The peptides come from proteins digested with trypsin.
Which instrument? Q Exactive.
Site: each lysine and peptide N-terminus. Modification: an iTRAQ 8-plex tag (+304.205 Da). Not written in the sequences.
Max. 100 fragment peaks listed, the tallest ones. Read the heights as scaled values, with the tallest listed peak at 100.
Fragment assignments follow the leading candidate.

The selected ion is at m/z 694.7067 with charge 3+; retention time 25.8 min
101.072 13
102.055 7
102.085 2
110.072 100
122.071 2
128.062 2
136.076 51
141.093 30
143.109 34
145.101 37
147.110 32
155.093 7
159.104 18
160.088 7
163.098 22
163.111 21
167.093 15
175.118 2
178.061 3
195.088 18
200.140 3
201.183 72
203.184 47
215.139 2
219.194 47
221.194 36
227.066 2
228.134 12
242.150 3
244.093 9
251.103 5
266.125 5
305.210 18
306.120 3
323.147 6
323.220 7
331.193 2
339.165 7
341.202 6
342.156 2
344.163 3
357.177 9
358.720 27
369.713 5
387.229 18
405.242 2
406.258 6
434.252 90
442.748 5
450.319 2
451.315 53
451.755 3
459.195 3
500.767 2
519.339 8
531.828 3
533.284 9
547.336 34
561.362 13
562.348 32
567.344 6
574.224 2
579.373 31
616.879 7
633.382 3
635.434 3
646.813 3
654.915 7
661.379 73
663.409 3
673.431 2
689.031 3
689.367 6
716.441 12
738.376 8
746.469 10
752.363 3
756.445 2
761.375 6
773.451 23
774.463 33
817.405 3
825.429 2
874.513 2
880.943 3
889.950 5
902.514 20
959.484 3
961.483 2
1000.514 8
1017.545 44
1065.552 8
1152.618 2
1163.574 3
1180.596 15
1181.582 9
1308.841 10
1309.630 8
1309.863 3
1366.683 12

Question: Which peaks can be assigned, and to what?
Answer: y(1) +K = 451.32, y(2) +Q = 579.37, y(3) +H = 716.44, y(3)++ = 358.72, y(4) +G = 773.45, y(4)++ = 387.23, y(5)++ +E = 451.76, y(6) +Y = 1065.55, y(6)++ = 533.28, b(1) +E = 434.25, b(2) +I = 547.34, b(3) +N = 661.38, b(4) +L = 774.46, b(5) +Q = 902.51, b(6) +D = 1017.55, b(7) +Y = 1180.60, b(9) +EG = 1366.68, b(10)++ +H = 752.36, y(2)-H2O = 561.36, y(2)-NH3 = 562.35, y(5)-H2O++ = 442.75, b(4)-H2O = 756.45, b(6)-NH3 = 1000.51, b(7)-NH3 = 1163.57, a(1) = 406.26, a(2) = 519.34, a(3) = 633.38, a(4) = 746.47, a(7) = 1152.62, precursor-NH3+++ = 689.03, int GH-CO = 167.09, int GH = 195.09, int IN-CO = 200.14, int IN = 228.13, int LQ = 242.15, int QD = 244.09, int HQ = 266.13, int GHQ = 323.15, int LQD = 357.18, immonium Q = 101.07, immonium E = 102.06, immonium H = 110.07, immonium Y = 136.08, whole tag = 305.21, precursor-NH3+++ 13C = 689.37

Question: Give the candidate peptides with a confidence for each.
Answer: EINLQDYEGHQK (confidence 99%)

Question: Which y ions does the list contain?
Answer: y1, y2, y3, y4, y5 and y6.